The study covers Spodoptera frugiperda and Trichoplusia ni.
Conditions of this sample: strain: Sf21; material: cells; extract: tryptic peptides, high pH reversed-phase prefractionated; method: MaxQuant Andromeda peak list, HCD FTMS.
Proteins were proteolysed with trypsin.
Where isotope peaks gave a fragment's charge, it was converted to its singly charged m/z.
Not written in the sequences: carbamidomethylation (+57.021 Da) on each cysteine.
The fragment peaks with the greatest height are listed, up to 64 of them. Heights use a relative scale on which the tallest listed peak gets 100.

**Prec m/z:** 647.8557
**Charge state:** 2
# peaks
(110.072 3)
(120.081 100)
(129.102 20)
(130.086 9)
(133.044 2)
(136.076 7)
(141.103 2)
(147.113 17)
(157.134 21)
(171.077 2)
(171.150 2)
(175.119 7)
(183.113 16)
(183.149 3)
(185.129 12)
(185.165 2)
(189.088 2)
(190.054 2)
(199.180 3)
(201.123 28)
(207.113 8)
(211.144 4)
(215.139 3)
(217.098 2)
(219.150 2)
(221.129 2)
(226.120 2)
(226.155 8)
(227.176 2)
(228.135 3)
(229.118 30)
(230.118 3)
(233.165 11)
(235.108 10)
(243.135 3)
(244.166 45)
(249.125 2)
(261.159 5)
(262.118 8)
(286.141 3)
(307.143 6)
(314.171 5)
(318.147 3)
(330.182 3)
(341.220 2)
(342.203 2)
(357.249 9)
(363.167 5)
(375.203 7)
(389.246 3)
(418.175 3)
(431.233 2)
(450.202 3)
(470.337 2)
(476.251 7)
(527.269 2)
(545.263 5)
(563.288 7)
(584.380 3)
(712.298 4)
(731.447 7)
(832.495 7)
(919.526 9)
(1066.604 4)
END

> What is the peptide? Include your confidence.
LDFSTFNLLPK
Probability correct: 0.99

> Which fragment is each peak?
imm. F 120.081
y1-18 129.102
y1-17 130.086
y1 147.113
ST-18 internal 171.077
LP-28 internal 183.149
ST internal 189.088
LL-28 internal 199.180
a2 201.123
FS-28 internal 207.113
LP internal 211.144
FS-18 internal 217.098
TF-28 internal 221.129
y2-18 226.155
LL internal 227.176
NL internal 228.135
b2 229.118
FS internal 235.108
y2 244.166
TF internal 249.125
FN internal 262.118
NLL internal 341.220
y3 357.249
TFN internal 363.167
FNL internal 375.203
STFN internal 450.202
y4 470.337
TFNL internal 476.251
y5 584.380
y6 731.447
y7 832.495
y8 919.526
y9 1066.604

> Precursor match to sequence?
From the calculated m/z, 647.8557, an error of 0.0 ppm follows.

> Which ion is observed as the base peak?
That peak, m/z 120.081, is imm. F: the immonium ion of phenylalanine.

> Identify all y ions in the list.
y1, y2, y3, y4, y5, y6, y7, y8 and y9.

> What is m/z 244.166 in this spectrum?
The peak at m/z 244.166 comes from y2, that is, the last 2 residues (PK), charge 1+.